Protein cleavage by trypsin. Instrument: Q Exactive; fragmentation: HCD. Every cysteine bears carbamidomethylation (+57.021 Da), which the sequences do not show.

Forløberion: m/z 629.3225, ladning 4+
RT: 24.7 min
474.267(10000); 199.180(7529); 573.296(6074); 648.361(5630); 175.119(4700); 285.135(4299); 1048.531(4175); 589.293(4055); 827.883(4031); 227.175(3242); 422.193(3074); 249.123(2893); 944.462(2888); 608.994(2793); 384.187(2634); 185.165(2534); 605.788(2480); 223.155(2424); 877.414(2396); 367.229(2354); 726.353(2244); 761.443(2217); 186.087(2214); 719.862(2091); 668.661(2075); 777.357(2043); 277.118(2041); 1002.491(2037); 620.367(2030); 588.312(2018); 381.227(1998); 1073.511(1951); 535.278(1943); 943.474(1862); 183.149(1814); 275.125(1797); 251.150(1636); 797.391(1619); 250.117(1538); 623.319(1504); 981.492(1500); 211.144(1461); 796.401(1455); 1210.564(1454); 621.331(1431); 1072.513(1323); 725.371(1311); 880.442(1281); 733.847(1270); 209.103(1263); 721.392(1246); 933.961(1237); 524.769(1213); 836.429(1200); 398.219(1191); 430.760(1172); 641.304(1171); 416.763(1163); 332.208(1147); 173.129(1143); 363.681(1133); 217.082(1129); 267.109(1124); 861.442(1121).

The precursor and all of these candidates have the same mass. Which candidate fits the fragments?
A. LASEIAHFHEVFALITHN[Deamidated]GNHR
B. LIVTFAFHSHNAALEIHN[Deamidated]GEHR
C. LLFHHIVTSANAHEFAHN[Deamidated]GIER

Option C. The number of matched b and y ions is 1 for A, 2 for B and 25 for C.

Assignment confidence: 0.98
Marked peaks: {"y1": 175.12, "int(AN)": 186.09, "a2": 199.18, "int(AH)": 209.10, "int(HI-CO)": 223.16, "b2": 227.18, "int(EF-CO)": 249.12, "int(HI)": 251.15, "int(HE)": 267.11, "int(HH)": 275.13, "int(EF)": 277.12, "int(FH)": 285.14, "y6++": 363.68, "b6++": 381.23, "int(LFH)": 398.22, "int(FHH)": 422.19, "b7++": 430.76, "y4": 474.27, "int(LFHH)": 535.28, "b15+++": 573.30, "y5": 589.29, "y10++": 605.79, "a5": 620.37, "y11++": 641.30, "b5": 648.36, "y18+++": 668.66, "b13++": 721.39, "y6": 726.35, "y13++": 733.85, "b6": 761.44, "y14++": 777.36, "y7": 797.39, "y15++": 827.88, "y16++": 877.41, "y17++": 933.96, "y8": 944.46, "y18++": 1002.49, "y9": 1073.51, "y10": 1210.56}